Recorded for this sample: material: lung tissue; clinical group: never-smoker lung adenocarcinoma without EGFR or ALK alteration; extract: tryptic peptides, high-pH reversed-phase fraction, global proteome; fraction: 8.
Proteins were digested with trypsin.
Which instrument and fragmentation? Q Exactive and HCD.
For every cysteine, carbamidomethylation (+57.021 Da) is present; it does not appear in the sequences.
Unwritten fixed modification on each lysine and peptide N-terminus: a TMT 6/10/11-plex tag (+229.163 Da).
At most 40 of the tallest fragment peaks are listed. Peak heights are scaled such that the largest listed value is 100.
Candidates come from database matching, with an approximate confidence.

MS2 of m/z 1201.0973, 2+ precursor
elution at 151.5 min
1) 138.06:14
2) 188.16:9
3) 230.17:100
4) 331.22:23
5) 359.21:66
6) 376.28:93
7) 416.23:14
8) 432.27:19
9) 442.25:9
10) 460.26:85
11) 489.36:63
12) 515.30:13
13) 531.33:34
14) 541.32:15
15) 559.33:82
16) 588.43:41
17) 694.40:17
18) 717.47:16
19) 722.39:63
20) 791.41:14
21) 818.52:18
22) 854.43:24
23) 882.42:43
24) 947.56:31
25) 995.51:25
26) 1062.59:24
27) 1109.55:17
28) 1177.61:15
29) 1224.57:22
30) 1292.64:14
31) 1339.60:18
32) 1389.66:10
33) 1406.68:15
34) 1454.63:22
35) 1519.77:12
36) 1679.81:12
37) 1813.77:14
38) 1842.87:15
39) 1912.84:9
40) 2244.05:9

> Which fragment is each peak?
{"intact tag": 230.17, "a1": 331.22, "b1": 359.21, "y1": 376.28, "a2": 432.27, "b2-H2O": 442.25, "b2": 460.26, "y2": 489.36, "a3": 531.33, "b3-H2O": 541.32, "b3": 559.33, "y3": 588.43, "a4": 694.40, "y4": 717.47, "b4": 722.39, "y5": 818.52, "a5": 854.43, "b5": 882.42, "y6": 947.56, "b6": 995.51, "y7": 1062.59, "b7": 1109.55, "y8": 1177.61, "b8": 1224.57, "y9": 1292.64, "b9": 1339.60, "y10-NH3": 1389.66, "y10": 1406.68, "b10": 1454.63, "y11": 1519.77, "y12": 1679.81, "b13": 1813.77, "y13": 1842.87, "b14": 1912.84}

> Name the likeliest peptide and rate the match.
ETVYCLNDDDETEVLK 99%